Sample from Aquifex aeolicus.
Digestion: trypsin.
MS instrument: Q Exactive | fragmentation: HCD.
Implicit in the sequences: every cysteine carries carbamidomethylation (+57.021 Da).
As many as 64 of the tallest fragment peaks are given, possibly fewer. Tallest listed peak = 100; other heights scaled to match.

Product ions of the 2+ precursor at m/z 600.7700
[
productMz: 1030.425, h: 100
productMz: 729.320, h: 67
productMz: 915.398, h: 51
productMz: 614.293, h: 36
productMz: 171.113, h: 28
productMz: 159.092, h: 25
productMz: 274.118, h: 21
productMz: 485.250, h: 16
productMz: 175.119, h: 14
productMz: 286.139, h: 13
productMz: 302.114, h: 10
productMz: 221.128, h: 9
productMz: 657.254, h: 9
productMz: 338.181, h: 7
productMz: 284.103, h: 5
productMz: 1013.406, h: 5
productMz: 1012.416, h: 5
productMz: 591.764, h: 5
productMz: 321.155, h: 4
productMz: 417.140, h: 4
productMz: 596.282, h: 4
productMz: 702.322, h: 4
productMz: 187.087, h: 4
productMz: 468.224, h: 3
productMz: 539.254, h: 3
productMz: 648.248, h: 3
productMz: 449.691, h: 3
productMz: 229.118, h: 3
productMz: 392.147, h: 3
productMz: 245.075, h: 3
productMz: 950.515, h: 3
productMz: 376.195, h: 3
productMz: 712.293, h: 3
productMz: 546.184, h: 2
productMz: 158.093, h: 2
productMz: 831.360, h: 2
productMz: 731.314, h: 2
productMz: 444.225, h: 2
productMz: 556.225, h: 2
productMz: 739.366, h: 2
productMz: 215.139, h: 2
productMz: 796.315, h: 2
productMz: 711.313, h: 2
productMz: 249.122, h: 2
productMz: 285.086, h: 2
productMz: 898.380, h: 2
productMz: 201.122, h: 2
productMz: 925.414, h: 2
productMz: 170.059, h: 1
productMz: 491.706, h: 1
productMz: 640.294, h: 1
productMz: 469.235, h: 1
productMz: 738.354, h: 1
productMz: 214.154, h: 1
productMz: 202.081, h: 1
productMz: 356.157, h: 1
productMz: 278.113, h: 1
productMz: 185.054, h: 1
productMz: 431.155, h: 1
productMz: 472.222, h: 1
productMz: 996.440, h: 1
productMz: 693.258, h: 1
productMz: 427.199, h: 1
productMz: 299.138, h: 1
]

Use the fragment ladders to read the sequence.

The precursor appears at m/z 600.7700 with charge 2+; its neutral mass is 1199.525 Da.

From the C-terminus, the y series, with water plus one proton (19.018) as its origin:
y1 175.119: +156.101 = R
y2 338.181: +163.062 = Y
y3 485.250: +147.069 = F
y4 614.293: +129.043 = E
y5 729.320: +115.027 = D
y6 915.398: +186.078 = W
y7 1030.425: +115.027 = D
Subtract the last y ion from the whole peptide (MH+): 170.11 = perhaps A + V, or G + L/I (order unknown)

b series, read from the N-terminus, beginning at a proton (1.007):
b2 171.113: +170.106 = perhaps A + V, or G + L/I (order unknown)
b3 286.139: +115.026 = D
b4 472.222: +186.083 = W

These singly charged ions give only part of the sequence: <170.106>DWDEFYR.

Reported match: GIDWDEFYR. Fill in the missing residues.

GI accounts for the 170.106 gap (calc. 170.106).
The peptide's calculated mass is 1199.525 Da.

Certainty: 99%
Ion assignments: 1030.425 [y7], 729.320 [y5], 915.398 [y6], 614.293 [y4], 171.113 [b2], 159.092 [immonium W], 274.118 [internal DW-CO], 485.250 [y3], 175.119 [y1], 286.139 [b3], 302.114 [internal DW], 338.181 [y2], 1013.406 [y7-NH3], 1012.416 [y7-H2O], 591.764 [parent-H2O(2+)], 321.155 [y2-NH3], 417.140 [internal DWD], 596.282 [y4-H2O], 468.224 [y3-NH3], 449.691 [y6-NH3(2+)], 229.118 [internal ID], 392.147 [internal DEF], 245.075 [internal DE], 712.293 [y5-NH3], 546.184 [internal DWDE], 158.093 [y1-NH3], 444.225 [a4], 711.313 [y5-H2O], 898.380 [y6-NH3], 201.122 [internal ID-CO], 356.157 [y5-H2O(2+)], 431.155 [internal WDE], 472.222 [b4], 299.138 [y4-NH3(2+)]